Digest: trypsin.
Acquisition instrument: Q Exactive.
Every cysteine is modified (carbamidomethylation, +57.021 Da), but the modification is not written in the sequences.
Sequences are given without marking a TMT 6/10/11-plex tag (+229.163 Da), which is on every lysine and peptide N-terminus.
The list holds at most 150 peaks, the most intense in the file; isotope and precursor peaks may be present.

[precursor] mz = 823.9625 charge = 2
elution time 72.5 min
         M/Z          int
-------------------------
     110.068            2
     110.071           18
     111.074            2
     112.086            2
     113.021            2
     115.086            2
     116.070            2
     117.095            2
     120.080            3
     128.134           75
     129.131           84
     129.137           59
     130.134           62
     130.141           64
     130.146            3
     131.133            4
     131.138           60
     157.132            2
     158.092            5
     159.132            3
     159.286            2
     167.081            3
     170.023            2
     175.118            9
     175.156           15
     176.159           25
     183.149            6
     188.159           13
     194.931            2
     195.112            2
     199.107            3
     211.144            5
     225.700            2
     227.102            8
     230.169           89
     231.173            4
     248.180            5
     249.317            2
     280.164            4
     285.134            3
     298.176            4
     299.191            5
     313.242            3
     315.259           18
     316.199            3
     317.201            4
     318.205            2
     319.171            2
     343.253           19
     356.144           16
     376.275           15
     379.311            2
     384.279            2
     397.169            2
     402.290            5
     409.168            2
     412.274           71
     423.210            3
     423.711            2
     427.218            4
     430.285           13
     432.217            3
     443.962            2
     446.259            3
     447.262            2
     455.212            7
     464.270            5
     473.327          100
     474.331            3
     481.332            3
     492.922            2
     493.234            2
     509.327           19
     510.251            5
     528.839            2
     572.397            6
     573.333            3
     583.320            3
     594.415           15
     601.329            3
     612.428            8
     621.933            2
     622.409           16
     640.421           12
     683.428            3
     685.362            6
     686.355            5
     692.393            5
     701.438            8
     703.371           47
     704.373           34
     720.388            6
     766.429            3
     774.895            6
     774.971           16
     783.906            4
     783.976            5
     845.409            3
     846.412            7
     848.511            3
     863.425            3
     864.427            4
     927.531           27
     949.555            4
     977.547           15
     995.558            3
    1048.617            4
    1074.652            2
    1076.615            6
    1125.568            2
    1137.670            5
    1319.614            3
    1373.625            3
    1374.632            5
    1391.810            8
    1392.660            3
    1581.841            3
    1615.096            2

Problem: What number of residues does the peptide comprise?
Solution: Length: 10 residues.

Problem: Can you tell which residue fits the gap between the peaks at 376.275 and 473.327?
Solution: They sit 97.052 apart, and that matches proline (P) (residue mass 97.053).

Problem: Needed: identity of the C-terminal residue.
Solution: The residue is lysine (K).

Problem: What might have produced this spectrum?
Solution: LS[Phospho]PIPEEVPK [99%]

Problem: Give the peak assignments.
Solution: reporter 128.134, reporter 129.131, reporter 129.137, reporter 130.134, reporter 130.141, reporter 130.146, reporter 131.133, reporter 131.138, PI-CO internal 183.149, PE-CO internal 199.107, PI internal 211.144, PE internal 227.102, tag ion 230.169, tag ion isotope 231.173, a1 315.259, b1 343.253, PEE internal 356.144, y1 376.275, b2-H3PO4 412.274, PEEV internal 455.212, y6++ 464.270, y2 473.327, y2 isotope 474.331, b3-H3PO4 509.327, b2 510.251, y3 572.397, b4-H3PO4 622.409, y4-H2O 683.428, a4 692.393, y4 701.438, b4 720.388, precursor-H3PO4++ 774.971, b6-H3PO4 848.511, y6 927.531, b7-H3PO4 977.547, b8-H3PO4 1076.615, y8 1137.670